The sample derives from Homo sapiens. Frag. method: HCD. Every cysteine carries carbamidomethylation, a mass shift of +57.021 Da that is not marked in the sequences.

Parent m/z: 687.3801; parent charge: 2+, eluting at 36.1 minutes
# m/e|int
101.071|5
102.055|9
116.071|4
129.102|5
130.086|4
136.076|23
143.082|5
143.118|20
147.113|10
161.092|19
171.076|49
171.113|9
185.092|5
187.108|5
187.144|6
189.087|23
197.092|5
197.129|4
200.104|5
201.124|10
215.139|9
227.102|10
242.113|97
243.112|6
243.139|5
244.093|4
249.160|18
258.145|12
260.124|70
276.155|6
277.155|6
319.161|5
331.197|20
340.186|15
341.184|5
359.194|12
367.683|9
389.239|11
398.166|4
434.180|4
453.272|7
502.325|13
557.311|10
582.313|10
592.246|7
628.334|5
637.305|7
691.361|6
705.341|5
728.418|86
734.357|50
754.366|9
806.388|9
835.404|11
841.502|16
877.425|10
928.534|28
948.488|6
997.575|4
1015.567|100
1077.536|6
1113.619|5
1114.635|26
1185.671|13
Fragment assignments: 147.113 -> y1 +K | 276.155 -> y2 +E | 389.239 -> y3 +L | 502.325 -> y4 +L | 728.418 -> y6 +PE | 841.502 -> y7 +L | 928.534 -> y8 +S | 1015.567 -> y9 +S | 1114.635 -> y10 +V | 1185.671 -> y11 +A | 189.087 -> b2 +TS | 260.124 -> b3 +A | 359.194 -> b4 +V | 129.102 -> y1-H2O | 130.086 -> y1-NH3 | 258.145 -> y2-H2O | 171.076 -> b2-H2O | 242.113 -> b3-H2O | 341.184 -> b4-H2O | 628.334 -> b7-H2O | 161.092 -> a2 | 331.197 -> a4 | 143.118 -> internal AV-CO | 171.113 -> internal AV | 187.108 -> internal VS | 201.124 -> internal SL | 227.102 -> internal PE | 340.186 -> internal LPE | 453.272 -> internal LPEL | 582.313 -> internal PELLE | 102.055 -> immonium E
Leading candidate: TSAVSSLPELLEK (99%)
Elemental formula: C60H104N14O22 | Monoisotopic mass: 1372.7450 Da | Mass error: +0.5 ppm | Matched intensity: 72% | Backbone bonds with an ion: 10 of 12 | From protein: Sec1 family domain-containing protein 1 (SCFD1, Q8WVM8) | Position in protein: 383-395 | Precursor neutral mass: 1372.746 Da